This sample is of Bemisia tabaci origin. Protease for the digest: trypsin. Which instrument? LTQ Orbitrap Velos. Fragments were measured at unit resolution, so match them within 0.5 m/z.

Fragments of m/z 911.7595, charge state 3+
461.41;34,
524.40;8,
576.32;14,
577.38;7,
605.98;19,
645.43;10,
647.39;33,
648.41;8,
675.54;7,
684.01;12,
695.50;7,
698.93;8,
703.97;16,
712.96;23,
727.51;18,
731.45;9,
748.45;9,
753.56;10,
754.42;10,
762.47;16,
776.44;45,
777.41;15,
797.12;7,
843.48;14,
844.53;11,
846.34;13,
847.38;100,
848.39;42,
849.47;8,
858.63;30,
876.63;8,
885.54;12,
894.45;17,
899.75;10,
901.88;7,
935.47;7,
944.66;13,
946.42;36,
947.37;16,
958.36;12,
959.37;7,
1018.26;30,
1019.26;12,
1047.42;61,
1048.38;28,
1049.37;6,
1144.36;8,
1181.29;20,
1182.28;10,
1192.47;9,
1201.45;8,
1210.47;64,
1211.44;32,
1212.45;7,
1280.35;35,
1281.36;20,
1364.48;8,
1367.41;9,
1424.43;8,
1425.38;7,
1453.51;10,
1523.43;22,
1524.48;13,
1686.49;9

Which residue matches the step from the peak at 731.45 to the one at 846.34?
Gap 114.89: aspartate (D), residue mass 115.03.

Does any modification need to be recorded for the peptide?
No reportable modification.

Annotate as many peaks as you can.
461.41 -> y4; 576.32 -> y5; 647.39 -> y6; 776.44 -> y7; 847.38 -> y8; 946.42 -> y9; 1047.42 -> y10; 524.40 -> y10++; 1210.47 -> y11; 605.98 -> y11++; 684.01 -> y13++; 1453.51 -> y14; 727.51 -> y14++; 858.63 -> y16++; 944.66 -> y18++; 797.12 -> y22+++; 731.45 -> b6; 846.34 -> b7; 1018.26 -> b9; 1181.29 -> b10; 1367.41 -> b12; 1424.43 -> b13; 712.96 -> b13++; 1523.43 -> b14; 762.47 -> b14++; 1686.49 -> b15; 894.45 -> b16++; 1192.47 -> y11-H2O; 703.97 -> b13-H2O++; 885.54 -> b16-H2O++; 1280.35 -> b11 or b24++; 577.38 -> y5 iso1; 648.41 -> y6 iso1; 777.41 -> y7 iso1; 848.39 -> y8 iso1; 947.37 -> y9 iso1; 1019.26 -> b9 iso1; 1048.38 -> y10 iso1; 1182.28 -> b10 iso1; 1211.44 -> y11 iso1; 1425.38 -> b13 iso1; 1524.48 -> b14 iso1

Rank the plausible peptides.
SQEETRDGDYVSGVYTVAEADGTKR, near certain, 99%

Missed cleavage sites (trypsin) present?
It contains 2, located after R6 and K24.